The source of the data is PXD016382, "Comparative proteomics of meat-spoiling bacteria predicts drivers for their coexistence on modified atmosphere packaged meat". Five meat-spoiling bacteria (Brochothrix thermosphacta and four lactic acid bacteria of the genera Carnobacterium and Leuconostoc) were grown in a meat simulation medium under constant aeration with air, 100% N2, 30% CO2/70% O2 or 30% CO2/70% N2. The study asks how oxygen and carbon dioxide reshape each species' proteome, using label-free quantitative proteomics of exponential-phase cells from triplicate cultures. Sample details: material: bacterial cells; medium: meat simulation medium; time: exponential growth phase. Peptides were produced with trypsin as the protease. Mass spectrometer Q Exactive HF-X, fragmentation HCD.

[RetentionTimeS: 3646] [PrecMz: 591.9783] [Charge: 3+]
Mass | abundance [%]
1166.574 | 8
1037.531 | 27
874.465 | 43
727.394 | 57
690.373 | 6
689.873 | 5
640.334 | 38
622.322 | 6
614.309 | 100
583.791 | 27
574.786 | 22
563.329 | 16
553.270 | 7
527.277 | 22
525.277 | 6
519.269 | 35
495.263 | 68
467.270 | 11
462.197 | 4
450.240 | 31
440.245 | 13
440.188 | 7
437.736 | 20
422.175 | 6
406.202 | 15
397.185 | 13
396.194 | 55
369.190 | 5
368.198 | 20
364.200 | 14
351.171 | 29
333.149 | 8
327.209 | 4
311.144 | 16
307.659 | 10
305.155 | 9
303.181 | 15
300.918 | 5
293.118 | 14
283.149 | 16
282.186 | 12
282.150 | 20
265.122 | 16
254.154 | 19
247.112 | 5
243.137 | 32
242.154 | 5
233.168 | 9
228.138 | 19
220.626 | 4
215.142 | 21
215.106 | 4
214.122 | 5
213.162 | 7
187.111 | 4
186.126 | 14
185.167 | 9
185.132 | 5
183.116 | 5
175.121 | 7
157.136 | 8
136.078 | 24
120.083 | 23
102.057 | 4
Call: E[-18.0106]GLNVLEYFISSHGAR - highly likely, 85%
PTMs: dehydration on E1
Formula: C80H120N22O24
Monoisotopic mass: 1772.8846 Da
Mass error: +16.0 ppm
Intensity explained: 83%
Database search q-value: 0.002
Precursor neutral mass: 1772.913 Da
Marked peaks:
imm E: 102.057
imm F: 120.083
imm Y: 136.078
y1: 175.121
VL-CO internal: 185.167
NV-CO internal: 186.126
VL internal: 213.162
NV internal: 214.122
LE-CO internal: 215.142
y4²⁺: 220.626
LN internal: 228.138
LE internal: 243.137
a3: 254.154
EY-CO internal: 265.122
b3: 282.150
YF-CO internal: 283.149
EY internal: 293.118
y3: 303.181
y6²⁺: 307.659
YF internal: 311.144
LNV internal: 327.209
y7²⁺: 364.200
a4: 368.198
b4: 396.194
LEY internal: 406.202
EYF-H2O internal: 422.175
y8²⁺: 437.736
EYF internal: 440.188
y4: 440.245
a5: 467.270
b5: 495.263
y9²⁺: 519.269
y5: 527.277
LEYF internal: 553.270
y10-H2O²⁺: 574.786
y10²⁺: 583.791
y6: 614.309
y11²⁺: 640.334
y12²⁺: 689.873
y12²⁺ isotope: 690.373
y7: 727.394
y8: 874.465
y9: 1037.531
y10: 1166.574